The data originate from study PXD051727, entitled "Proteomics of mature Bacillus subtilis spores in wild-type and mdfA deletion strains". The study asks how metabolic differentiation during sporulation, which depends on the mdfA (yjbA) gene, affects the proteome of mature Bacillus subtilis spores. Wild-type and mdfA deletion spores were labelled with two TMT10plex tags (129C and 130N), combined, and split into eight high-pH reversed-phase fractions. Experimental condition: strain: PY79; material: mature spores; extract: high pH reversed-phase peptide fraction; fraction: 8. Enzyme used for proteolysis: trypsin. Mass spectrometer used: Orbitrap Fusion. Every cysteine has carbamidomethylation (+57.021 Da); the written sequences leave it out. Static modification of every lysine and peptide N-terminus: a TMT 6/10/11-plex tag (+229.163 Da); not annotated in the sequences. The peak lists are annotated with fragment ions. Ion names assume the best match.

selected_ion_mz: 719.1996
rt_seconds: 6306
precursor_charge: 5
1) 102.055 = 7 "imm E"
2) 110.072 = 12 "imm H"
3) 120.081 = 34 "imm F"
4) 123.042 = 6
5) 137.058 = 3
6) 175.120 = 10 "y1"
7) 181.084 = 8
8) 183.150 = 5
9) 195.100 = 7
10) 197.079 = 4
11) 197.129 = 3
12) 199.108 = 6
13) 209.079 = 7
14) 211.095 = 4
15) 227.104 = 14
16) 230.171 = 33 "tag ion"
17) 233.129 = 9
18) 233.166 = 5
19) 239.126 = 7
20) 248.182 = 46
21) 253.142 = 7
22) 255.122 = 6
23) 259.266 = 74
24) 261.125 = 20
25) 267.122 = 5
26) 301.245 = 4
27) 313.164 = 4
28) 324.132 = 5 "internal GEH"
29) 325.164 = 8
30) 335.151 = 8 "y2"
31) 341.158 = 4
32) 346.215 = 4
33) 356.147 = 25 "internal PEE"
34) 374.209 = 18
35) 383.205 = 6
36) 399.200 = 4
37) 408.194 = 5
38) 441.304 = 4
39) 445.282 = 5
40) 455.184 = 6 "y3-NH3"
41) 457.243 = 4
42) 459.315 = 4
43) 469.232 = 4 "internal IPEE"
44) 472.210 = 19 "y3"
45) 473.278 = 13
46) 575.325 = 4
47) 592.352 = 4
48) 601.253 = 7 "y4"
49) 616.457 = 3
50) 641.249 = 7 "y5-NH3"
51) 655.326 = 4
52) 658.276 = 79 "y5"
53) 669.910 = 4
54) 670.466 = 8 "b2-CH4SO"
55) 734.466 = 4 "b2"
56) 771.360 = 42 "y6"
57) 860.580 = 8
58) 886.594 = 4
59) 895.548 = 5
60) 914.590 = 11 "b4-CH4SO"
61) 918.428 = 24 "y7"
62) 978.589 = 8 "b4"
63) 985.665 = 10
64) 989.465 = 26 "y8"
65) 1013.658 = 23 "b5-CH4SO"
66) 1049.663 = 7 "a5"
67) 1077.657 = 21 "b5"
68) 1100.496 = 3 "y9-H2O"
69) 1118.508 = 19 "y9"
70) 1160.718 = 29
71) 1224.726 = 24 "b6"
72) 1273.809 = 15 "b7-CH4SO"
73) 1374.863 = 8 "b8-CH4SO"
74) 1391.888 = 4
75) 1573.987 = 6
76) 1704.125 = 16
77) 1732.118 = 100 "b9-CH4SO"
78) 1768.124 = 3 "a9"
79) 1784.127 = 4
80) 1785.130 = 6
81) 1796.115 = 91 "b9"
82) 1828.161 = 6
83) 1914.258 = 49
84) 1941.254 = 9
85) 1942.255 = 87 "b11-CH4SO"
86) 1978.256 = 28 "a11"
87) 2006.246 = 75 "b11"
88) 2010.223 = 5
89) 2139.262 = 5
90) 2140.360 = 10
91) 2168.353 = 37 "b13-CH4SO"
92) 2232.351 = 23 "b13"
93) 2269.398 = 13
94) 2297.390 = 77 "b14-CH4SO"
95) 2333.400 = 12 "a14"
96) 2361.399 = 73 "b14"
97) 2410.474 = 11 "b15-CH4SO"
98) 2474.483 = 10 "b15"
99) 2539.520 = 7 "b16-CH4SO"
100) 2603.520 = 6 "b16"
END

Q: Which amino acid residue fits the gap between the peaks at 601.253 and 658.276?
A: Peak-to-peak difference 57.023; matches glycine (G), residue mass 57.021.

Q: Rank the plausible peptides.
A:
- M(+15.99)KPFVFITKPIPEEIEAFIGEHCR (very high, 99%)

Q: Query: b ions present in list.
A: b2, b4, b5, b6, b9, b11, b13, b14, b15 and b16.

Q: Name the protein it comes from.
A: Glyoxylate reductase / Glyoxylate reductase / Hydroxypyruvate reductase (B4122_1746, A0AAP1E3X5), residues 1 to 24.

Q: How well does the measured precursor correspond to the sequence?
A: theoretical_mz=719.1993; error=+0.4 ppm.